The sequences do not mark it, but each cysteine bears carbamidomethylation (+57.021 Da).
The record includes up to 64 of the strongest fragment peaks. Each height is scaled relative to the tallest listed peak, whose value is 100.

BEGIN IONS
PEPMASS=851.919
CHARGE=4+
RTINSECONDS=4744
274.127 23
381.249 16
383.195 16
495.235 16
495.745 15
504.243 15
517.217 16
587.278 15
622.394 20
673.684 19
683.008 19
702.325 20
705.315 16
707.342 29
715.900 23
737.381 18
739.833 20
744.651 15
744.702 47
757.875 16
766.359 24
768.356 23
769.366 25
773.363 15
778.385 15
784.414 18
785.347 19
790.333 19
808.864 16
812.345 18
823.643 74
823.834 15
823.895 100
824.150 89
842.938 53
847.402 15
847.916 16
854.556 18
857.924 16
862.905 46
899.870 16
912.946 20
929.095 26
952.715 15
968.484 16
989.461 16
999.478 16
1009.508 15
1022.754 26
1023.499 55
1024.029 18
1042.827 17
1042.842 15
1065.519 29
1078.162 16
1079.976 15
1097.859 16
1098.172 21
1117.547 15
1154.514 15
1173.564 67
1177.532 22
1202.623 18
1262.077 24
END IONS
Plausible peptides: {"IPAGAVLEMAVGALHHDPEHWPSPETFNPER": "90%"}
Molecular formula: C153H226N42O45S
Bond coverage: 9 of 30
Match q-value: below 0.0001
From protein: Thromboxane-A synthase (TBXAS1, P24557)
Observed mass: 3403.647 Da
Residues the ladder does not order: A3-L7, E8-M9, A10-H15, D17-H20, P22-S23, P24-R31
Fragment matches:
  495.235 y8++
  587.278 y10++
  622.394 b7
  715.900 b15++
  739.833 y12-H2O++
  744.702 b21+++
  784.414 b16++
  823.643 y30++++
  823.895 y30++++ 13C
  824.150 y30++++ 13C2
  847.402 parent-H2O++++
  989.461 y8
  1023.499 b20++
  1065.519 y29+++
  1097.859 y30+++
  1173.564 y10
  1262.077 y22++

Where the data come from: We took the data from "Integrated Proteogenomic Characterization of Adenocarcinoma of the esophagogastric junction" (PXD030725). Sample organism: Homo sapiens. Digestion: trypsin. Instrument = autoflex.